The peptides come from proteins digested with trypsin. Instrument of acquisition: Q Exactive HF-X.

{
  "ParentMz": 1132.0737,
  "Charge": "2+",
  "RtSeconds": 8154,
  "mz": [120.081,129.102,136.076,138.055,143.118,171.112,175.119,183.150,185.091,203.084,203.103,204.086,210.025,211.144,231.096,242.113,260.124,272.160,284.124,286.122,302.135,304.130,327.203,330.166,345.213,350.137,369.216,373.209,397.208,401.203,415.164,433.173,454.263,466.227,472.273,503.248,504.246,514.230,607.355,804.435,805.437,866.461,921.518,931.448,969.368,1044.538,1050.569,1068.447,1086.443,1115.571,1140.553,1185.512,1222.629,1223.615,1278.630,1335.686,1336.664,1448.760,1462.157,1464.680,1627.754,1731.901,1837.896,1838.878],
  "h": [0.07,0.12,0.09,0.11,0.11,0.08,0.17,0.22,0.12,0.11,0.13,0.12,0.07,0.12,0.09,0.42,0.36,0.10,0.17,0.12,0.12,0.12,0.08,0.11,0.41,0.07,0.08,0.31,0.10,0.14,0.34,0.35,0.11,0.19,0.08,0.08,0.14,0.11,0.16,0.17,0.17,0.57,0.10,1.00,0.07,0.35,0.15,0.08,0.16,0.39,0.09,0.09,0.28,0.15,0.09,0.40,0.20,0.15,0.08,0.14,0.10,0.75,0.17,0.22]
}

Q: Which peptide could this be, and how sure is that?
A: MATEVPADILGDEWKGYVLR
Probability: 99%
Runners-up: none in contention

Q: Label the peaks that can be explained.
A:
136.076,Imm-Y
175.119,y1
203.084,b2
284.124,int PAD
286.122,b3-H2O
302.135,int ATE
304.130,b3
330.166,int TEV
397.208,int EVPA
401.203,int ATEV
415.164,b4-H2O
433.173,b4
514.230,b5-H2O
607.355,y5
866.461,y15++
921.518,y7
1050.569,y8
1222.629,y10
1335.686,y11
1731.901,y15

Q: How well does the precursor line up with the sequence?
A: Theoretical m/z = 1132.0750, thus error = -1.2 ppm.

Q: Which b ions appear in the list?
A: b2, b3 and b4.

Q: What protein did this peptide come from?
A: 40S ribosomal protein S6 (DPMN_110450, A0A9D4KD07, Dreissena polymorpha), residues 32 to 51.

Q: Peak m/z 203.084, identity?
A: m/z 203.084 is due to b2, that is, the first 2 residues (MA), charge 1+.